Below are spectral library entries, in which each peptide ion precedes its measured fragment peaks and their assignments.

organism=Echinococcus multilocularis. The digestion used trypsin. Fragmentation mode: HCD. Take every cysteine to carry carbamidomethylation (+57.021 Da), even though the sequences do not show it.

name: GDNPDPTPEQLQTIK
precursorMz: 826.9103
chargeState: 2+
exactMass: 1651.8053
ions:
  - [127.05, 7]
  - [129.10, 12, "y1-H2O"]
  - [130.09, 10, "y1-NH3"]
  - [145.06, 4, "a2"]
  - [147.11, 19, "y1"]
  - [167.08, 6]
  - [171.11, 20, "int. PT-CO"]
  - [173.06, 14, "b2"]
  - [175.12, 5]
  - [181.10, 5, "int. PT-H2O"]
  - [185.09, 14, "int. PD-CO"]
  - [195.08, 11]
  - [199.11, 25, "int. PT"]
  - [212.10, 13, "int. NP"]
  - [213.09, 40, "int. PD"]
  - [216.50, 8]
  - [227.10, 6, "int. PE"]
  - [230.08, 5, "int. DN"]
  - [260.20, 6, "y2"]
  - [269.09, 7, "b3-H2O"]
  - [270.07, 6, "b3-NH3"]
  - [287.10, 24, "b3"]
  - [293.08, 11]
  - [310.10, 14]
  - [327.13, 14, "int. DNP"]
  - [355.16, 16, "int. PEQ"]
  - [361.24, 13, "y3"]
  - [367.13, 6, "b4-NH3"]
  - [384.15, 6, "b4"]
  - [393.18, 5]
  - [411.19, 9, "int. PDPT"]
  - [453.12, 4]
  - [464.14, 15]
  - [468.24, 8, "int. PEQL"]
  - [471.29, 4, "y4-H2O"]
  - [472.28, 4, "y4-NH3"]
  - [478.77, 30, "y8++"]
  - [482.15, 30, "b5-NH3"]
  - [489.30, 14, "y4"]
  - [499.18, 5, "b5"]
  - [577.83, 15, "y10++"]
  - [596.31, 10, "int. PEQLQ"]
  - [602.39, 12, "y5"]
  - [666.35, 5, "int. PTPEQL"]
  - [679.35, 7]
  - [680.25, 4, "b7-NH3"]
  - [683.86, 8, "y12++"]
  - [697.36, 4, "int. PEQLQT"]
  - [730.45, 11, "y6"]
  - [792.42, 6]
  - [794.40, 6]
  - [859.49, 8, "y7"]
  - [877.44, 6]
  - [895.46, 5]
  - [938.53, 6, "y8-H2O"]
  - [939.52, 5, "y8-NH3"]
  - [956.54, 100, "y8"]
  - [990.52, 4]
  - [1057.58, 10, "y9"]
  - [1067.57, 7]
  - [1136.63, 10, "y10-H2O"]
  - [1154.64, 89, "y10"]
  - [1269.67, 10, "y11"]
  - [1366.72, 6, "y12"]
Probability correct: 99%

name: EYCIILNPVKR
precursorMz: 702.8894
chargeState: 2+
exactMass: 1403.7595
ions:
  - [101.07, 4]
  - [102.06, 9, "a1"]
  - [104.05, 4]
  - [110.07, 9]
  - [120.08, 8]
  - [129.10, 20]
  - [130.09, 5]
  - [133.04, 62, "Imm-C(cam)"]
  - [136.08, 31, "Imm-Y"]
  - [147.11, 5]
  - [155.12, 4]
  - [169.13, 9, "int. PV-CO"]
  - [175.12, 40, "y1"]
  - [181.10, 4]
  - [183.11, 5]
  - [197.13, 10, "int. PV"]
  - [199.18, 6, "int. II-CO"]
  - [200.14, 5, "int. LN-CO"]
  - [215.14, 8]
  - [216.11, 4]
  - [227.17, 4, "int. II"]
  - [228.13, 4, "int. LN"]
  - [244.11, 10]
  - [246.13, 25, "int. CI-CO"]
  - [247.11, 15]
  - [265.12, 41, "a2"]
  - [274.12, 16, "int. CI"]
  - [275.10, 14, "b2-H2O"]
  - [292.13, 9]
  - [293.11, 11, "b2"]
  - [303.21, 5, "y2"]
  - [311.17, 4, "int. NPV"]
  - [324.10, 6, "int. YC"]
  - [344.12, 14]
  - [362.13, 16]
  - [387.21, 7, "int. CII"]
  - [407.14, 6]
  - [429.21, 6]
  - [435.13, 61, "b3-H2O"]
  - [453.14, 41, "b3"]
  - [457.21, 9]
  - [475.22, 8]
  - [482.31, 6, "y4-NH3"]
  - [499.34, 37, "y4"]
  - [548.22, 10, "b4-H2O"]
  - [556.83, 9, "y9++"]
  - [566.23, 9, "b4"]
  - [574.31, 4]
  - [596.35, 8, "y5-NH3"]
  - [613.38, 44, "y5"]
  - [615.35, 9]
  - [638.38, 7]
  - [672.31, 4]
  - [693.88, 7, "precursor-H2O++"]
  - [709.44, 5, "y6-NH3"]
  - [726.46, 82, "y6"]
  - [811.47, 9]
  - [812.48, 9]
  - [822.52, 7, "y7-NH3"]
  - [839.55, 100, "y7"]
  - [846.46, 4]
  - [898.39, 4]
  - [952.63, 42, "y8"]
  - [1112.66, 27, "y9"]
Probability correct: 99%

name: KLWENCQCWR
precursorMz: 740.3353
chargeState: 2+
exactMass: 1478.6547
ions:
  - [110.07, 7]
  - [120.08, 3]
  - [129.10, 100]
  - [130.07, 5]
  - [132.08, 5]
  - [136.08, 5]
  - [137.60, 2]
  - [141.10, 4]
  - [147.11, 2]
  - [158.09, 3, "y1-NH3"]
  - [159.09, 20, "Imm-W"]
  - [170.06, 5]
  - [173.09, 2]
  - [175.12, 19, "y1"]
  - [185.09, 5]
  - [195.11, 2]
  - [197.16, 12]
  - [201.09, 3]
  - [201.12, 2]
  - [214.19, 4, "a2"]
  - [216.10, 4]
  - [224.18, 8, "b2-H2O"]
  - [225.16, 4, "b2-NH3"]
  - [242.19, 11, "b2"]
  - [270.16, 5]
  - [272.17, 4, "int. LW-CO"]
  - [281.20, 4]
  - [293.20, 2]
  - [299.10, 3]
  - [300.17, 4, "int. LW"]
  - [302.66, 7]
  - [316.13, 4, "int. WE"]
  - [361.20, 6, "y2"]
  - [400.27, 3, "a3"]
  - [410.25, 4, "b3-H2O"]
  - [428.26, 6, "b3"]
  - [504.20, 2, "y3-NH3"]
  - [521.23, 8, "y3"]
  - [529.32, 2, "a4"]
  - [539.30, 3, "b4-H2O"]
  - [557.31, 2, "b4"]
  - [611.23, 2, "y8-NH3++"]
  - [619.74, 3, "y8++"]
  - [632.26, 2, "y4-NH3"]
  - [649.29, 8, "y4"]
  - [731.33, 3, "precursor-H2O++"]
  - [731.82, 7, "precursor-NH3++"]
  - [765.39, 2]
  - [809.32, 13, "y5"]
  - [810.31, 4]
  - [821.94, 3]
  - [879.45, 3]
  - [906.33, 4, "y6-NH3"]
  - [919.42, 2]
  - [923.36, 36, "y6"]
  - [1034.39, 4, "y7-H2O"]
  - [1035.37, 4, "y7-NH3"]
  - [1052.40, 40, "y7"]
  - [1147.46, 2]
  - [1221.44, 5]
  - [1238.48, 64, "y8"]
  - [1334.52, 2]
  - [1351.57, 25, "y9"]
  - [1353.54, 3]
Probability correct: 99%

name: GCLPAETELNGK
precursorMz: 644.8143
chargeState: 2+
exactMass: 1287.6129
ions:
  - [101.07, 8]
  - [106.50, 2]
  - [110.07, 3]
  - [113.09, 2]
  - [127.05, 3]
  - [129.10, 9, "y1-H2O"]
  - [130.09, 3, "y1-NH3"]
  - [136.08, 2]
  - [141.10, 14, "int. PA-CO"]
  - [147.11, 2, "y1"]
  - [169.10, 14, "int. PA"]
  - [183.15, 2]
  - [184.01, 3]
  - [185.16, 2]
  - [186.12, 3, "y2-H2O"]
  - [190.06, 16, "a2"]
  - [201.03, 28]
  - [204.13, 7, "y2"]
  - [218.03, 2]
  - [218.06, 100, "b2"]
  - [218.08, 3]
  - [227.86, 2]
  - [228.13, 7, "int. LN"]
  - [231.10, 2, "int. ET"]
  - [240.13, 30]
  - [298.14, 14, "int. PAE"]
  - [301.15, 5, "y3-NH3"]
  - [302.66, 11]
  - [318.18, 14, "y3"]
  - [331.14, 5, "b3"]
  - [342.13, 3]
  - [344.18, 2, "int. TEL"]
  - [360.15, 2]
  - [381.18, 2]
  - [399.19, 5, "int. PAET"]
  - [414.24, 3, "y4-NH3"]
  - [431.26, 13, "y4"]
  - [470.74, 4, "y9-H2O++"]
  - [479.75, 26, "y9++"]
  - [480.74, 2]
  - [510.22, 5]
  - [528.23, 10, "int. PAETE"]
  - [542.29, 2, "y5-H2O"]
  - [560.30, 6, "y5"]
  - [613.32, 4]
  - [623.30, 3]
  - [641.31, 9, "int. PAETEL"]
  - [642.30, 3]
  - [661.35, 14, "y6"]
  - [738.33, 2]
  - [743.89, 2]
  - [754.38, 2]
  - [755.36, 3]
  - [772.40, 2]
  - [790.39, 15, "y7"]
  - [812.37, 2]
  - [830.40, 2]
  - [861.43, 22, "y8"]
  - [940.48, 5, "y9-H2O"]
  - [941.45, 11, "y9-NH3"]
  - [958.26, 3]
  - [958.48, 59, "y9"]
  - [1071.55, 4]
  - [1139.29, 2]
Probability correct: 99%